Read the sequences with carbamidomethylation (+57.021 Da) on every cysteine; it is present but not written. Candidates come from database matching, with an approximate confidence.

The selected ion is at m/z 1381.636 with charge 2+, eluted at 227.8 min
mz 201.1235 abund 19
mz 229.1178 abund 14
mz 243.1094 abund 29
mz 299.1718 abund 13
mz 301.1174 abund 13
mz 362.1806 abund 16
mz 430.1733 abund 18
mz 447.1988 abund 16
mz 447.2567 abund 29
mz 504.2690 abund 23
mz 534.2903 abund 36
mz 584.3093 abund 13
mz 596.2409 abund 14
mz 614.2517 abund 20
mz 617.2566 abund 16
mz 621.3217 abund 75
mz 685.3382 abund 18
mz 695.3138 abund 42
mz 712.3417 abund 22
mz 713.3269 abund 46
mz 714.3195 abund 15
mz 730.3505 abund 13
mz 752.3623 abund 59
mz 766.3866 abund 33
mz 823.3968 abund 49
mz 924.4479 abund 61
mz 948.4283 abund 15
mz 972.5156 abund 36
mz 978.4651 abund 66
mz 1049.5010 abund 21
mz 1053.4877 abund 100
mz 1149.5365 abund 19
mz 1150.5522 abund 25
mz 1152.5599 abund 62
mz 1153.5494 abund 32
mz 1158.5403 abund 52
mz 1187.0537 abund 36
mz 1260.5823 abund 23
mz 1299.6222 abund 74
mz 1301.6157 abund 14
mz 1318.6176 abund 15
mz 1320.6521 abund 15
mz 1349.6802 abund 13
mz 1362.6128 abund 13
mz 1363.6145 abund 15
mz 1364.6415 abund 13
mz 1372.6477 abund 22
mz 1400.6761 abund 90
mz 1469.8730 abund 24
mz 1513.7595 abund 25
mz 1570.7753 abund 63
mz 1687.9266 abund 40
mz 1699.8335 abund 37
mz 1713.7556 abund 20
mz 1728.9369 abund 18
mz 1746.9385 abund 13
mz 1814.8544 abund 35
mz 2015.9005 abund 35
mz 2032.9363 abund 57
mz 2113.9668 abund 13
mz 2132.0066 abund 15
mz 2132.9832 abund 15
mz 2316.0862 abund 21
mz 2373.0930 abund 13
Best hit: AGNFGPSVW[+31.9898]DEGLTFVETAMSSGGSVK [0.90]
Mods: dioxidation on W9; Formula: C120H180N30O43S; Calculated monoisotopic mass: 2761.2541 Da; Bond coverage: 19 of 26; Neutral mass: 2761.257 Da; Residues the ladder does not order: A1-N3, P6-S7, G23-K27
Explained peaks: {"1053.4877": "y_11", "1400.6761": "y_14", "621.3217": "y_7", "1299.6222": "y_13", "1570.7753": "y_16", "1152.5599": "y_12", "924.4479": "y_10", "752.3623": "y_8", "2032.9363": "y_19", "1158.5403": "y_22++", "823.3968": "y_9", "713.3269": "b_8-NH3", "1699.8335": "y_17", "1187.0537": "y_23++", "534.2903": "y_6", "2015.9005": "y_19-NH3", "1814.8544": "y_18", "243.1094": "b_3", "447.2567": "y_5", "1513.7595": "y_15", "1260.5823": "y_24++", "1372.6477": "precursor-H2O++", "712.3417": "b_8-H2O", "2316.0862": "y_22", "614.2517": "b_7-NH3", "201.1235": "internal VE-CO", "1149.5365": "y_22-H2O++", "430.1733": "b_5-NH3", "447.1988": "b_5", "617.2566": "internal PSVW[+31.9898]D", "1363.6145": "b_13 isotope", "948.4283": "b_9", "2132.0066": "y_20", "229.1178": "internal VE", "2113.9668": "y_20-H2O", "1362.6128": "b_13", "730.3505": "b_8", "2373.0930": "y_23"}

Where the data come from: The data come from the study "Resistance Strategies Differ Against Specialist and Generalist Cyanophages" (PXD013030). Conditions of this sample: organism: Synechococcus; treatment: cyanophage infection. Proteins were cut into peptides with trypsin. Fragmentation was carried out by HCD, with Q Exactive as the instrument.